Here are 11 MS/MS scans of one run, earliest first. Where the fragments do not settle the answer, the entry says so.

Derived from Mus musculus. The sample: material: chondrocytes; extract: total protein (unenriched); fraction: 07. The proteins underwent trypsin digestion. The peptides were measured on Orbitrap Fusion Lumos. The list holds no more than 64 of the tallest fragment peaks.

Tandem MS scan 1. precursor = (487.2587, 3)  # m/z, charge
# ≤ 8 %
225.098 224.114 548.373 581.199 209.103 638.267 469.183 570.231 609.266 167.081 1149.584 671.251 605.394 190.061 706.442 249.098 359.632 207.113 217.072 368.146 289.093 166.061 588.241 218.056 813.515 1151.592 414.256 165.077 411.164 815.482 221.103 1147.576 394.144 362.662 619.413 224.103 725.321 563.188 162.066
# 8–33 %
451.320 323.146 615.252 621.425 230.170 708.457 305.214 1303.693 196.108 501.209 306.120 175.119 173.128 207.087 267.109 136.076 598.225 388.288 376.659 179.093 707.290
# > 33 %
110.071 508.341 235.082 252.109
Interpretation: NHAYEHSLGK(+304.21) [99%]
Elemental formula: C58[13C]7H99N17[15N]2O19 | Measured neutral mass: 1458.754 Da
Fragment annotation: 110.071: imm(H); 136.076: imm(Y); 207.087: internal-HS-H2O; 209.103: internal-HA; 224.114: a2+; 225.098: internal-HS; 235.082: b2-NH3+; 249.098: internal-EH-H2O; 252.109: b2+; 267.109: internal-EH; 305.214: whole tag; 306.120: b3-NH3+; 323.146: b3+; 368.146: b6-NH3++; 376.659: b6++; 414.256: y5-H2O++; 451.320: y1+; 469.183: b4-NH3+; 501.209: internal-HAYE; 508.341: y2+; 598.225: b5-NH3+; 615.252: b5+; 621.425: y3+; 708.457: y4+

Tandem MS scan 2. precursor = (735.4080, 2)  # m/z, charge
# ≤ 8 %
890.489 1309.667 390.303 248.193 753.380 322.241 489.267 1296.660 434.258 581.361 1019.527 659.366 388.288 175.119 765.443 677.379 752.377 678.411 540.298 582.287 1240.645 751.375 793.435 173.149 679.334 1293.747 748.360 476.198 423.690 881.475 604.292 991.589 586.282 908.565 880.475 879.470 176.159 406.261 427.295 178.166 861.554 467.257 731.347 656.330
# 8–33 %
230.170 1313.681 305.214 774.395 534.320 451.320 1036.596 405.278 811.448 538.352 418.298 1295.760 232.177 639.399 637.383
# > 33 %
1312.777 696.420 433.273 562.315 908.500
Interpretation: (+304.21)-QEPN(+0.98)GTSK(+304.21) [99%]
Elemental formula: C50[13C]14H106N12[15N]4O22 | Measured neutral mass: 1468.801 Da
Fragment annotation: 305.214: whole tag; 405.278: a1+; 433.273: b1+; 451.320: y1+; 534.320: a2+; 538.352: y2+; 562.315: b2+; 639.399: y3+; 659.366: b3+; 678.411: y4-H2O+; 696.420: y4+; 774.395: b4+; 793.435: y5-H2O+; 811.448: y5+; 890.489: y6-H2O+; 908.500: y6+; 1019.527: y7-H2O+

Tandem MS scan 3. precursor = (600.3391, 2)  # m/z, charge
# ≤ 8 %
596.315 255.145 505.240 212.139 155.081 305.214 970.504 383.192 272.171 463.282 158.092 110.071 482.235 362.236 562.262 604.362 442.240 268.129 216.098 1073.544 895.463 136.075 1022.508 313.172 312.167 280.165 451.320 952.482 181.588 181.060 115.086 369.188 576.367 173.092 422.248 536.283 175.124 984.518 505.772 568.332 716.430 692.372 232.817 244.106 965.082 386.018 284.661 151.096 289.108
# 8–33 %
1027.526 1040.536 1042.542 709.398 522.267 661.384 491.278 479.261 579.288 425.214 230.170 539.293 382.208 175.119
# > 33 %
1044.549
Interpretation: (+304.21)-GEIGPP(+15.99)GPR [75%]; or none of these [25%]
Measured neutral mass: 1198.664 Da
Fragment annotation: 158.092: y1-NH3+; 175.119: y1+; 255.145: y2-NH3+; 268.129: internal-GPP(+15.99); 272.171: y2+; 305.214: whole tag; 312.167: y3-NH3+; 362.236: b1+; 425.214: y4-NH3+; 442.240: y4+; 463.282: a2+; 491.278: b2+; 522.267: y5-NH3+; 539.293: y5+; 576.367: a3+; 579.288: y6-NH3+; 596.315: y6+; 604.362: b3+; 661.384: b4+; 692.372: y7-NH3+; 709.398: y7+

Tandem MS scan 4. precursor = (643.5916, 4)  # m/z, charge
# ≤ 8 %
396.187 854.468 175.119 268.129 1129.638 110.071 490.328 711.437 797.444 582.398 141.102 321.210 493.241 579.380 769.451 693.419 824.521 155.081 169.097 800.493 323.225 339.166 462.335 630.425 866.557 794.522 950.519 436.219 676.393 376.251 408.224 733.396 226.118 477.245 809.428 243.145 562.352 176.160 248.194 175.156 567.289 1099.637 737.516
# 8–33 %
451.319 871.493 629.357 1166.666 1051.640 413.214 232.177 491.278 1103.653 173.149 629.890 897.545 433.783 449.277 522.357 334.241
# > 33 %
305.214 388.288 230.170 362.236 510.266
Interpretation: (+304.21)-ADAGK(+304.21)DANNPAEN(+0.98)GDAK(+304.21) [70%]; or none of these [30%]
Measured neutral mass: 2570.337 Da
Fragment annotation: 305.214: whole tag; 376.251: b1+; 451.319: y1+; 491.278: b2+; 522.357: y2+; 676.393: y4-H2O+; 733.396: b9++; 809.428: y5+; 1051.640: b5+; 1166.666: b6+

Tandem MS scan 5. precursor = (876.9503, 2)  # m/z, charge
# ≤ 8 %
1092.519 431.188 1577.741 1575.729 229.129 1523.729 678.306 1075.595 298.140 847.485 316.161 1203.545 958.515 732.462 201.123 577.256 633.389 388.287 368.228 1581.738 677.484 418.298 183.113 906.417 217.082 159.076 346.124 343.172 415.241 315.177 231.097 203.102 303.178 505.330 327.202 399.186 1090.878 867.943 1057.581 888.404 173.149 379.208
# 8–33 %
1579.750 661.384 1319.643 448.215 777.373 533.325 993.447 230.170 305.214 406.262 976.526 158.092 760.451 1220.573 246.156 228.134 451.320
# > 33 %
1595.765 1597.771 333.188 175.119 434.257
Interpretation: (+304.21)-EVQVSEVTEN(+0.98)SAR [99%]
Elemental formula: C66[13C]7H122N18[15N]2O29 | Measured neutral mass: 1751.886 Da
Fragment annotation: 158.092: y1-NH3+; 159.076: internal-SA; 175.119: y1+; 183.113: internal-VT-H2O; 201.123: internal-VT; 203.102: internal-TE-CO; 217.082: internal-SE; 228.134: internal-VQ; 229.129: y2-NH3+; 231.097: internal-TE; 246.156: y2+; 305.214: whole tag; 315.177: y3-H2O+; 316.161: y3-NH3+; 327.202: internal-VQV; 333.188: y3+; 346.124: internal-TEN(+0.98); 406.262: a1+; 431.188: y4-NH3+; 434.257: b1+; 448.215: y4+; 505.330: a2+; 533.325: b2+; 577.256: y5+; 633.389: a3+; 661.384: b3+; 678.306: y6+; 732.462: a4+; 760.451: b4+; 777.373: y7+; 847.485: b5+; 867.943: precursor-H2O++; 888.404: y8-H2O+; 906.417: y8+; 958.515: b6-H2O+; 976.526: b6+; 993.447: y9+; 1057.581: b7-H2O+; 1075.595: b7+; 1092.519: y10+; 1203.545: y11-NH3+; 1220.573: y11+; 1319.643: y12+

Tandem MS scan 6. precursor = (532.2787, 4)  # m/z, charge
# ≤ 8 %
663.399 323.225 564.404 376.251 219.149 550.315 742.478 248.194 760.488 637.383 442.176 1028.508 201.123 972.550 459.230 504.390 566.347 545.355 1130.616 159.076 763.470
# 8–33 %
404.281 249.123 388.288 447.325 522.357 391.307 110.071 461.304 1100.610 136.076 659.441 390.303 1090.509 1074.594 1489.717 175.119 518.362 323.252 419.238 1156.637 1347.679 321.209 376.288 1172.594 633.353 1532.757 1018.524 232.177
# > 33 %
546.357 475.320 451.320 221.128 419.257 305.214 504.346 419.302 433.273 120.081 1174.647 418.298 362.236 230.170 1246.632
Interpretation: (+304.21)-GLAITFVSDENDAK(+304.21) plus a calcium ion in place of two protons (+37.947 Da), site not determined [90%]
Measured neutral mass: 2125.086 Da
Fragment annotation: 120.081: imm(F); 305.214: whole tag; 362.236: b1+; 447.325: a2+; 451.320: y1+; 475.320: b2+; 504.346: y2-H2O+; 518.362: a3+; 522.357: y2+; 546.357: b3+; 637.383: y3+; 659.441: b4+; 742.478: b5-H2O+; 760.488: b5+; 1246.632: b9+; 1489.717: b11+

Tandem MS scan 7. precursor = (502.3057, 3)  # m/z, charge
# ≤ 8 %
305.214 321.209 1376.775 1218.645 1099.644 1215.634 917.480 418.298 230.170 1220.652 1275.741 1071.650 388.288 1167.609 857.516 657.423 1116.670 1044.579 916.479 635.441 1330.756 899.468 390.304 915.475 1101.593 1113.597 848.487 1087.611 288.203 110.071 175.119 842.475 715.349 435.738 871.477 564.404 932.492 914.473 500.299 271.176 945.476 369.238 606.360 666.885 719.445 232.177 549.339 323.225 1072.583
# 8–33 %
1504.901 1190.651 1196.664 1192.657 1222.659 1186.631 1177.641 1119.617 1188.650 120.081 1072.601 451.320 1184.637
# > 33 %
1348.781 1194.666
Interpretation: (+304.21)-LMGLEALK(+304.21) plus a sodium ion in place of a proton (+21.982 Da), site not determined [40%]; or none of these [60%]
Measured neutral mass: 1503.895 Da
Fragment annotation: 305.214: whole tag; 390.304: a1+; 418.298: b1+; 451.320: y1+; 549.339: b2+; 564.404: y2+; 606.360: b3+; 635.441: y3+; 719.445: b4+; 1087.611: y7+; 1504.901: precursor+

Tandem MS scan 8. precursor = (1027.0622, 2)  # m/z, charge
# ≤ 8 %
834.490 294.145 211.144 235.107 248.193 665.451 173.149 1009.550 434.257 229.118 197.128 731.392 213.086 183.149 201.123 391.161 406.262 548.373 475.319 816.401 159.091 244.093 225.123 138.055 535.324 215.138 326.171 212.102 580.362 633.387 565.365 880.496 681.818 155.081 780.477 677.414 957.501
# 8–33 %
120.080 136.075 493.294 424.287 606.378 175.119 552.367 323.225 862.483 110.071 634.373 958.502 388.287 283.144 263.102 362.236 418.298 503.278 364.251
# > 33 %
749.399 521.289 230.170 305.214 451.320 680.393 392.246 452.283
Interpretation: (+304.21)-FLDYNLSDDITK(+304.21) selected as M+1 [99%]
Elemental formula: C81[13C]14H148N16[15N]4O29 | Measured neutral mass: 2052.110 Da (M+1 peak)
Fragment annotation: 120.080: imm(F); 136.075: imm(Y); 305.214: whole tag; 424.287: a1+; 451.320: y1+; 452.283: b1+; 552.367: y2+; 565.365: b2+; 665.451: y3+; 680.393: b3+; 780.477: y4+; 957.501: b5+; 958.502: b5+ iso1

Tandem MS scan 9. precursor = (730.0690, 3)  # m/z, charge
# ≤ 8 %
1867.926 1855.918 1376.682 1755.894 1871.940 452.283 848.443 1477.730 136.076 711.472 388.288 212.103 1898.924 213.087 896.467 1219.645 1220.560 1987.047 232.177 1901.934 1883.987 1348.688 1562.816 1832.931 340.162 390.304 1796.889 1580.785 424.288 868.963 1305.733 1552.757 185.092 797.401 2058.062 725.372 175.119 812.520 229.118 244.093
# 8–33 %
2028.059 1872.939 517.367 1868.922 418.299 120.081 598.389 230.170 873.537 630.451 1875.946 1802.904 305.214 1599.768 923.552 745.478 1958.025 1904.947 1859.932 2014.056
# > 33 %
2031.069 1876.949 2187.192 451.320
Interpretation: (+304.21)-FC(+57.02)TGLTQIETLFK(+304.21) + a sodium ion in place of a proton (+21.982 Da) (site open) [90%]
Measured neutral mass: 2187.185 Da
Fragment annotation: 120.081: imm(F); 305.214: whole tag; 424.288: a1+; 451.320: y1+; 452.283: b1+; 598.389: y2+; 711.472: y3+; 812.520: y4+; 868.963: y12++; 1305.733: y8+; 1348.688: a9+; 1376.682: b9+; 1477.730: b10+

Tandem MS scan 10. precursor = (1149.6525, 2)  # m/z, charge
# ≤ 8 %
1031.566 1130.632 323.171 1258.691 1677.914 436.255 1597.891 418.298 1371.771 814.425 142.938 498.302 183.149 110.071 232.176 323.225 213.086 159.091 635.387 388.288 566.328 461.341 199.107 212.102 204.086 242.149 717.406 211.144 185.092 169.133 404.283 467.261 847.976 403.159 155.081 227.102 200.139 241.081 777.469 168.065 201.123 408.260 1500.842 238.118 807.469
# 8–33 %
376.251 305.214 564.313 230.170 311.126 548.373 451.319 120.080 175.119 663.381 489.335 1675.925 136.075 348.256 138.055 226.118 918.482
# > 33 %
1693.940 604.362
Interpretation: (+304.21)-ALDPPQLQVISNAMNLLR selected as M+1 [99%]
Elemental formula: C95[13C]7H174N26[15N]2O29S | Measured neutral mass: 2297.290 Da (M+1 peak)
Fragment annotation: 175.119: y1+; 185.092: internal-DP-CO; 201.123: internal-IS; 213.086: internal-DP; 226.118: internal-PQ; 242.149: internal-QL; 305.214: whole tag; 323.171: internal-PPQ; 348.256: a1+; 376.251: b1+; 436.255: internal-PPQL; 461.341: a2+; 467.261: internal-PQLQ; 489.335: b2+; 498.302: y4-NH3+; 564.313: internal-PPQLQ; 566.328: internal-PQLQV; 604.362: b3+; 663.381: internal-PPQLQV; 717.406: y6+; 814.425: y7-NH3+; 918.482: y8+; 1031.566: y9+; 1130.632: y10+; 1258.691: y11+; 1371.771: y12+; 1675.925: y15-H2O+; 1693.940: y15+

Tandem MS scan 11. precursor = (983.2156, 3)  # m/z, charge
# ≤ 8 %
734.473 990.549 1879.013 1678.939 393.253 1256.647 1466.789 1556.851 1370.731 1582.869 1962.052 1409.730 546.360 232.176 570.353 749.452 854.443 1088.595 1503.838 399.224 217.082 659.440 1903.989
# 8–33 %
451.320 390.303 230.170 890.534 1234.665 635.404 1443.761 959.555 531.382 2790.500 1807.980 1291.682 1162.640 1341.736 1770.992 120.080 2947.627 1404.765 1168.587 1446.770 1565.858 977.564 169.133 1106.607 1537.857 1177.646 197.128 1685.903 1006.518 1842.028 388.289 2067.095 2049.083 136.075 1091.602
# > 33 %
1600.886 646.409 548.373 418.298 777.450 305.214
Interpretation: (+304.21)-LIDMLSEAGLPVIEATSFVSPK(+304.21) with a sodium ion in place of a proton (+21.982 Da); the site is not settled [90%]
Measured neutral mass: 2946.625 Da
Fragment annotation: 120.080: imm(F); 169.133: internal-PV-CO; 197.128: internal-PV; 217.082: internal-SE; 305.214: whole tag; 390.303: a1+; 418.298: b1+; 451.320: y1+; 531.382: b2+; 548.373: y2+; 635.404: y3+; 646.409: b3+; 734.473: y4+; 749.452: a4+; 777.450: b4+; 890.534: b5+; 959.555: b6-H2O+; 977.564: b6+; 1088.595: b7-H2O+; 1106.607: b7+; 1177.646: b8+; 1234.665: b9+; 1291.682: y9+; 1404.765: y10+; 1503.838: y11+; 1582.869: y12-H2O+; 1600.886: y12+; 1770.992: y14+; 1807.980: b14+; 1842.028: y15+; 1879.013: b15+; 1962.052: b16-H2O+; 2049.083: b17-H2O+; 2067.095: b17+; 2947.627: precursor+